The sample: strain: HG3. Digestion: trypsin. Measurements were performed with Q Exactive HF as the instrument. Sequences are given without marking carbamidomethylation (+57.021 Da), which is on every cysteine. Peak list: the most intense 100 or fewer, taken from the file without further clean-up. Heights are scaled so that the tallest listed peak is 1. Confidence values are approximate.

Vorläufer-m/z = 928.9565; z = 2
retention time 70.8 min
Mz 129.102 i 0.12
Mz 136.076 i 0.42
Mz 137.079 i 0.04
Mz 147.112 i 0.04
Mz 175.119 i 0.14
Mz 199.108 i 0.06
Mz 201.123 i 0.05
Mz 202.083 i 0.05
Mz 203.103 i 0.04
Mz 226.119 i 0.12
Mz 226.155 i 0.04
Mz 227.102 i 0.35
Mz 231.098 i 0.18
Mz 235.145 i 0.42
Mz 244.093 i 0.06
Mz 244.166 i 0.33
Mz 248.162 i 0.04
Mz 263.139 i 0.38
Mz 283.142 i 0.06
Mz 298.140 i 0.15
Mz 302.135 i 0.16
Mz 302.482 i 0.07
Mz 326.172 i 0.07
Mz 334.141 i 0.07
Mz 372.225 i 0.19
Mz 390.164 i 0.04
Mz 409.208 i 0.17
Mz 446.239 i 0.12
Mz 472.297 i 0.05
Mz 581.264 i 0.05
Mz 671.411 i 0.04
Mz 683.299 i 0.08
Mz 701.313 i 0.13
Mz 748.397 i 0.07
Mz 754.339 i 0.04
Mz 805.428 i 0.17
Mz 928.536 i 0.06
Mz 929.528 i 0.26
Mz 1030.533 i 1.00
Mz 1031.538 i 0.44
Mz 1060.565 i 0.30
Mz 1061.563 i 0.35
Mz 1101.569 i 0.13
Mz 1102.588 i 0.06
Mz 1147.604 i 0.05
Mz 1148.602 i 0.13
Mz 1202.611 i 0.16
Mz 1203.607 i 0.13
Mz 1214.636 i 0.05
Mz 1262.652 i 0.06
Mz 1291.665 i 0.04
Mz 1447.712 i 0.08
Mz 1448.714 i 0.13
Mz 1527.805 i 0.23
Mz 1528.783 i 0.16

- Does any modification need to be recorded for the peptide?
  No modification to report.

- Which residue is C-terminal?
  K, lysine.

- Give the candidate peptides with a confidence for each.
  1) VYFGENSPEYSIVGAPK, confident

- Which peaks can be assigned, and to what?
  147.112: y1
244.166: y2
372.225: y4
671.411: y7
1060.565: y10
1147.604: y11
1447.712: y14
263.139: b2
129.102: y1-H2O
226.155: y2-H2O
235.145: a2
226.119: internal GAP
334.141: internal FGE
390.164: internal PEY
136.076: immonium Y
137.079: immonium Y+i
1061.563: y10+i
1448.714: y14+i

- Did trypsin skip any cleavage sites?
  There are none.

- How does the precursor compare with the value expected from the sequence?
  theoretical_mz=928.9569; error=-0.4 ppm.

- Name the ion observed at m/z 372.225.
  The peak at m/z 372.225 comes from y4, that is, the last 4 residues (GAPK), charge 1+.

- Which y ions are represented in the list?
  y1, y2, y4, y7, y10, y11 and y14.